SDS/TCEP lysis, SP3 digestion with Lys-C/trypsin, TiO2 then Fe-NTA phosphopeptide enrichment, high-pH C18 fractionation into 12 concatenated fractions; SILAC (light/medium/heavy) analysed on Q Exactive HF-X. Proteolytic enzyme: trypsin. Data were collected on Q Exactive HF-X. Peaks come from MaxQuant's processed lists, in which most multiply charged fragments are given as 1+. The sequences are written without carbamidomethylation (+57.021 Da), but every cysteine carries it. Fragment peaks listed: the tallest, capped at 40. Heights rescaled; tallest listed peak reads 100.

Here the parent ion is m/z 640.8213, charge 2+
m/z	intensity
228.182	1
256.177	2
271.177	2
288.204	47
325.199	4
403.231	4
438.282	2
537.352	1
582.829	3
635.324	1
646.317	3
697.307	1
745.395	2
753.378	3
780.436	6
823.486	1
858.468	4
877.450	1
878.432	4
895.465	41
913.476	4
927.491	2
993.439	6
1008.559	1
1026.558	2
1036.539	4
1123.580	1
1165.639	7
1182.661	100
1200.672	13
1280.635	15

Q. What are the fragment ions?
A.
288.204	y2
403.231	y3
646.317	y6
858.468	y8
256.177	b2
635.324	b5
993.439	b9
271.177	y2-NH3
927.491	y9-H3PO4
1026.558	y10-H3PO4
325.199	b3-H3PO4
438.282	b4-H3PO4
537.352	b5-H3PO4
780.436	b8-H3PO4
895.465	b9-H3PO4
1008.559	b10-H3PO4
228.182	a2
1280.635	p

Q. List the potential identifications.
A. RVS[Phospho]LVGADDLR 0.99

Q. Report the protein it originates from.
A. Protein scribble homolog (SCRIB, Q14160), residues 1376 to 1386.

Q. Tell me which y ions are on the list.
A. y2, y3, y6 and y8.

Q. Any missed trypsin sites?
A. Missed sites: 1, after R1.